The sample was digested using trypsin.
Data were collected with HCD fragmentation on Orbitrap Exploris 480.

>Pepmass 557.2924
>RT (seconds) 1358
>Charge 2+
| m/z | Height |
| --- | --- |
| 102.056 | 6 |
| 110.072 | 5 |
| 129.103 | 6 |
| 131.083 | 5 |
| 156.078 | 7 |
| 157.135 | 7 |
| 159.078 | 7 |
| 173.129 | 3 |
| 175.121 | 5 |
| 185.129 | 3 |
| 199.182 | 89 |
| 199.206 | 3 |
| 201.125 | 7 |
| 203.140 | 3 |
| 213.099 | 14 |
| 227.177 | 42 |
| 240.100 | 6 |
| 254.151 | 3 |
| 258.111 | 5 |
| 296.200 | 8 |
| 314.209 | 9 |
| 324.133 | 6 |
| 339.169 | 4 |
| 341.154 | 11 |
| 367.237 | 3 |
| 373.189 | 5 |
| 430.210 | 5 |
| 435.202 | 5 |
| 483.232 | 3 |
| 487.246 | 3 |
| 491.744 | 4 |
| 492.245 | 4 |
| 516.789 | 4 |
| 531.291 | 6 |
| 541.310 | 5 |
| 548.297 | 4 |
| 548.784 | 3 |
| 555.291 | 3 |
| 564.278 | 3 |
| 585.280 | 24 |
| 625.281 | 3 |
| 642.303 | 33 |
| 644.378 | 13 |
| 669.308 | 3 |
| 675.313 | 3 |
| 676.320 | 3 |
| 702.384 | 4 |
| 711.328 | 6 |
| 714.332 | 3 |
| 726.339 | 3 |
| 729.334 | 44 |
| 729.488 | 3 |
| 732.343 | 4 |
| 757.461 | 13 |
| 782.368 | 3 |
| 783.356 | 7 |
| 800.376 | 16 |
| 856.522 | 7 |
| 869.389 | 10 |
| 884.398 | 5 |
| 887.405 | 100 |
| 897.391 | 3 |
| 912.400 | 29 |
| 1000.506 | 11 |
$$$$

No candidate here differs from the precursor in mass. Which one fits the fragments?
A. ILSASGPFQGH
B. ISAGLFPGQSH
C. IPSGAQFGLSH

(A)

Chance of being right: 99%
Peak labels: 110.07 imm. H | 131.08 int. SA-CO | 156.08 y1 | 159.08 int. SA | 173.13 int. LS-CO | 199.18 a2 | 201.13 int. LS | 213.10 y2 | 227.18 b2 | 296.20 b3-H2O | 314.21 b3 | 324.13 y3-NH3 | 367.24 b4-H2O | 373.19 int. PFQ | 430.21 int. GPFQ | 435.20 y9-H2O²⁺ | 491.74 y10-H2O²⁺ | 492.25 y10-H2O²⁺ isotope | 585.28 y5 | 625.28 y6-NH3 | 642.30 y6 | 711.33 y7-H2O | 729.33 y7 | 782.37 y8-H2O | 800.38 y8 | 869.39 y9-H2O | 887.41 y9